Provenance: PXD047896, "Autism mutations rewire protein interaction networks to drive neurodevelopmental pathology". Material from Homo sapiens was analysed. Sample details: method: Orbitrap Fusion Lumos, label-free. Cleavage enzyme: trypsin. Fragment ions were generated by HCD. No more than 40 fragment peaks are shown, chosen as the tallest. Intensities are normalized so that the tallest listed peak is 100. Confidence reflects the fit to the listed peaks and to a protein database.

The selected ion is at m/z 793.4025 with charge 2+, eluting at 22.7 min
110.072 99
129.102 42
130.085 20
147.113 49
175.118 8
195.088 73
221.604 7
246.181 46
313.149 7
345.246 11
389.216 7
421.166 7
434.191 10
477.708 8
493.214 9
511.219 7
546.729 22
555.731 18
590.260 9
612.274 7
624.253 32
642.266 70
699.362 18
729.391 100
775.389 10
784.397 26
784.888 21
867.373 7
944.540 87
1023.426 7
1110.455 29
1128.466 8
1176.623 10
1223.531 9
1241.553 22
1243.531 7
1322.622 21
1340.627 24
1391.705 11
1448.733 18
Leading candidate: HGSQTMPGASSSLVVK
ID confidence: near certain
Also possible: none
Calculated monoisotopic mass: 1584.7930 Da
Mass error: -1.6 ppm
Backbone bonds with an ion: 11 of 15
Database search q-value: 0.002
Observed mass: 1584.790 Da
Peak labels:
- y1, 147.11
- y2, 246.18
- y3, 345.25
- y10, 944.54
- y12, 1176.62
- y14, 1391.71
- y15, 1448.73
- b2, 195.09
- b5, 511.22
- b6, 642.27
- b9, 867.37
- b9^2, 434.19
- b10^2, 477.71
- b12, 1128.47
- b13, 1241.55
- b14, 1340.63
- y1-H2O, 129.10
- y1-NH3, 130.09
- b5-H2O, 493.21
- b6-H2O, 624.25
- b11-H2O, 1023.43
- b12-H2O, 1110.46
- b12-H2O^2, 555.73
- b13-H2O, 1223.53
- b13-H2O^2, 612.27
- b14-H2O, 1322.62
- p-H2O^2, 784.40
- p-NH3^2, 784.89
- int(PGAS), 313.15
- Imm-H, 110.07